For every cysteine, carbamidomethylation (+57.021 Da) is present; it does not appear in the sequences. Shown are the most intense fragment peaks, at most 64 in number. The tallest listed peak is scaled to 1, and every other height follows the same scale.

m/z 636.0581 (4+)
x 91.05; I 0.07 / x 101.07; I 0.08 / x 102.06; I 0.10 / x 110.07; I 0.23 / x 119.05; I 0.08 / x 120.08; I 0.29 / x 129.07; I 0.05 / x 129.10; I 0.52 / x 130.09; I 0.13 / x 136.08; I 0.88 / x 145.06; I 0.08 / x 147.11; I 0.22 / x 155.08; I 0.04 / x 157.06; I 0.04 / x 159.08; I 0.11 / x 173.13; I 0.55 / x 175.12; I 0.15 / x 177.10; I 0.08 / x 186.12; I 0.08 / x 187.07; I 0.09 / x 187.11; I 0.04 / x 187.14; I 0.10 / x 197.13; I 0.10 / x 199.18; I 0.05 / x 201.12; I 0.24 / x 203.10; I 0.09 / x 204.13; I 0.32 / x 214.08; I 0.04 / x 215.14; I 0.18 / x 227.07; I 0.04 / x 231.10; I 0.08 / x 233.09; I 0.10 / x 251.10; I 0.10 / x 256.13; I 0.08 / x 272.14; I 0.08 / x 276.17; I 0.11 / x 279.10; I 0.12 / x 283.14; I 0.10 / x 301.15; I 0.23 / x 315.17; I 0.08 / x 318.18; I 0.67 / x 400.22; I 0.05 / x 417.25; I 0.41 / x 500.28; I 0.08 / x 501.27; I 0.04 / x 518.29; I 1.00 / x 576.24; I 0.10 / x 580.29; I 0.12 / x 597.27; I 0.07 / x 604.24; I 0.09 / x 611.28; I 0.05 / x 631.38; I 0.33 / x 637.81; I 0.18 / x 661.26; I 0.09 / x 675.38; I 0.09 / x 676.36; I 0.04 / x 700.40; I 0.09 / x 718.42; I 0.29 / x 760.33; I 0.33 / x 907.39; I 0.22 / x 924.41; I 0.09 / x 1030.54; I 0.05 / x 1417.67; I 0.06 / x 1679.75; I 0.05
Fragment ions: 147.11 y1+, 204.13 y2+, 318.18 y3+, 417.25 y4+, 518.29 y5+, 631.38 y6+, 279.10 b2+, 604.24 b5+, 661.26 b6+, 760.33 b7+, 907.39 b8+, 611.28 b11++, 1679.75 b15+, 129.10 y1-H2O+, 130.09 y1-NH3+, 186.12 y2-H2O+, 187.11 y2-NH3+, 301.15 y3-NH3+, 400.22 y4-NH3+, 500.28 y5-H2O+, 501.27 y5-NH3+, 700.40 y7-H2O+, 1417.67 b13-H2O+, 251.10 a2+, 576.24 a5+, 145.06 internal GS, 159.08 internal GE-CO, 173.13 internal SL-CO, 187.07 internal GE, 187.14 internal IT-CO, 197.13 internal IT-H2O, 201.12 internal SL, 203.10 internal TE-CO, 215.14 internal IT, 231.10 internal TE, 276.17 internal FK, 315.17 internal KGE, 102.06 immonium E, 110.07 immonium H, 120.08 immonium F, 136.08 immonium Y
Peptide: YDSTHGVFKGEITEDGSSLTVNGK (confidence 99%)
Modified residues: none; Formula: C109H169N29O41; Precursor error: +0.1 ppm; Matched intensity: 81%; Cleavages seen: 13 of 23; Precursor neutral mass: 2540.203 Da; Order not shown by the fragments: Y1-D2, S3-H5, K9-E11, I12-D15, G16-S18

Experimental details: organism=Verticillium dahliae JR2. Recorded for this sample: strain: JR2; material: mycelium; medium: potato dextrose medium; time: 72 h growth; extract: GFP-Trap affinity pull-down. The proteins were cleaved with trypsin. The instrument used was Q Exactive HF. Fragment peaks have been charge-reduced to 1+ wherever their charge could be determined.